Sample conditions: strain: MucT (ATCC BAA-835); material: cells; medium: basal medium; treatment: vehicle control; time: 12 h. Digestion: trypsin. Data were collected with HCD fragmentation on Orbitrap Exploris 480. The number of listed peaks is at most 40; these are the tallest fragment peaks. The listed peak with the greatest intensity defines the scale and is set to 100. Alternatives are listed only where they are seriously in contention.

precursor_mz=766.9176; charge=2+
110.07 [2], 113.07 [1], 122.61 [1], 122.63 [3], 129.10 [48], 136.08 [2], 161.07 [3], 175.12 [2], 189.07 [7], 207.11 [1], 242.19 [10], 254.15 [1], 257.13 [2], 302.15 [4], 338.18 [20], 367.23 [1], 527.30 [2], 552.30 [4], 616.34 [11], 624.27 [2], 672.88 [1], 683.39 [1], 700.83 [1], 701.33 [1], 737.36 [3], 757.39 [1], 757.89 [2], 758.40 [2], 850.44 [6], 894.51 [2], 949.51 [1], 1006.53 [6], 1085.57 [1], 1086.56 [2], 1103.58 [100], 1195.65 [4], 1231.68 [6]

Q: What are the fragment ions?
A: {"175.12": "y1 +R", "338.18": "y2 +Y", "624.27": "y5 +NGD", "737.36": "y6 +L", "850.44": "y7 +L", "949.51": "y8 +V", "1006.53": "y9 +G", "1103.58": "y10 +P", "552.30": "y10²⁺", "1231.68": "y11 +K", "616.34": "y11²⁺", "672.88": "y12²⁺ +I", "189.07": "b2 +GM", "302.15": "b3 +I", "527.30": "b5 +KP", "683.39": "b7 +GV", "1195.65": "b12", "1085.57": "y10-H2O", "1086.56": "y10-NH3", "161.07": "a2", "758.40": "p-NH3²⁺", "242.19": "internal IK", "254.15": "internal PGV", "367.23": "internal PGVL", "136.08": "Imm-Y"}

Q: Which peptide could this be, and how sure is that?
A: GMIKPGVLLNGDYR
Probability: 0.99
Alternatives: none found

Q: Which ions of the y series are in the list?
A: y1, y2, y5, y6, y7, y8, y9, y10, y11 and y12.